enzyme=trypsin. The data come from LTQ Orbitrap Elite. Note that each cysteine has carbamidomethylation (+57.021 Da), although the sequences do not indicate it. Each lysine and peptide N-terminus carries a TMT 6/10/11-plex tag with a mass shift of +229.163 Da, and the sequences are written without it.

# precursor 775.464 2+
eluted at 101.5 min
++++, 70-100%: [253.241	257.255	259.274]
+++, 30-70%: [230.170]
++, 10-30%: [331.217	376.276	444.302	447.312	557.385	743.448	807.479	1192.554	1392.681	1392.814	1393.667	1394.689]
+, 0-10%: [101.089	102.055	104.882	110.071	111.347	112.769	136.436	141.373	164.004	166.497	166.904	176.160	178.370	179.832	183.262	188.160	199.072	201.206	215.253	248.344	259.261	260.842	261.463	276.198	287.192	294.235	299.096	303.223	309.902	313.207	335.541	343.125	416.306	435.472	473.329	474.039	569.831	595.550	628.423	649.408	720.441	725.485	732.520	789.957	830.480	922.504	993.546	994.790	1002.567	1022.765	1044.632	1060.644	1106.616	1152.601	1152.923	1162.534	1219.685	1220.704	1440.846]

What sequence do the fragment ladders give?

Neutral mass 1548.913 Da (precursor m/z 775.464, 2+).

The y series is read from the C-terminus and starts from water plus a proton (19.018):
y1 376.276: +357.258 = K(+229.16)
y2 447.312: +71.036 = A
y4 649.408: +202.096 = a gap (could be A + M, or T + T, in either order)
y5 720.441: +71.033 = A
y6 807.479: +87.038 = S
y7 922.504: +115.025 = D
y8 993.546: +71.042 = A
y9 1106.616: +113.070 = L/I
From the end of the y ladder to the whole peptide (MH+): 443.30 = a gap (could be L/I + T, after taking off the terminal +229.16, in either order)

b ions, from the N-terminus, starting at a proton (1.007):
b1 331.217: +330.210 = T with the terminal +229.16
b2 444.302: +113.085 = L/I
b3 557.385: +113.083 = L/I
b4 628.423: +71.038 = A
b5 743.448: +115.025 = D
b6 830.480: +87.032 = S
b8 1002.567: +172.087 = a gap (could be A + T, in either order)
From the last b ion to the whole peptide (MH+, less water): 529.34 = a gap (residues unknown)

b 1002.567 plus y 649.408 differs from the neutral mass plus two protons by 101.05 = T
b 1002.567 plus y 447.312 differs from the neutral mass plus two protons by 101.05 = T

Match: TLLADSATTAK, calculated mass 1548.913 Da. These steps cannot tell L from I.

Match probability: 0.99
Matched peaks: cleaved tag (230.17), a1 (303.22), b1 (331.22), y1 (376.28), a2 (416.31), b2 (444.30), y2 (447.31), b3 (557.39), b4 (628.42), y4 (649.41), y5 (720.44), b5 (743.45), y6 (807.48), b6 (830.48), y7 (922.50), y8 (993.55), b8 (1002.57), y9 (1106.62)